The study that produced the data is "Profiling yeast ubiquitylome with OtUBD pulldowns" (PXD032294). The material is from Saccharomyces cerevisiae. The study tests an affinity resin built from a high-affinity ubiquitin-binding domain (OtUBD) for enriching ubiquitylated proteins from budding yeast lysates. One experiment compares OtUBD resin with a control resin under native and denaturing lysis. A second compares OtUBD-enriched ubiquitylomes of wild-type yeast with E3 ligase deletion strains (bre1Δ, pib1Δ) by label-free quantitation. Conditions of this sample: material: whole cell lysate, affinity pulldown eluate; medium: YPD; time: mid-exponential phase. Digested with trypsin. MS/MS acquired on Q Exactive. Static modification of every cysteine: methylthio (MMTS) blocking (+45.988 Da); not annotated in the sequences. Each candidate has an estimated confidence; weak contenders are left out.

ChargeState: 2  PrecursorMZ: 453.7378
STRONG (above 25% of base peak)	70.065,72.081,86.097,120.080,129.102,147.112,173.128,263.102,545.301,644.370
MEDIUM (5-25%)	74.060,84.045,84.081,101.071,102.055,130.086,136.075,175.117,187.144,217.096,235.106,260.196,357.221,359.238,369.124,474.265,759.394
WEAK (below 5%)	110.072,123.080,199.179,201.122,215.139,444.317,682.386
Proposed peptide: FDVADAIR
Estimated confidence: high
Elemental formula: C40H63N11O13; Mass error: +0.4 ppm; Share of listed intensity explained: 59%; Cleavages seen: 6 of 7; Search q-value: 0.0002; Organism: Saccharomyces cerevisiae; Order not shown by the fragments: A6-I7
Assignments: 175.12 [y1]; 359.24 [y3]; 474.27 [y4]; 545.30 [y5]; 644.37 [y6]; 759.39 [y7]; 263.10 [b2]; 235.11 [a2]; 72.08 [imm(V)]; 86.10 [imm(L/I)]; 120.08 [imm(F)]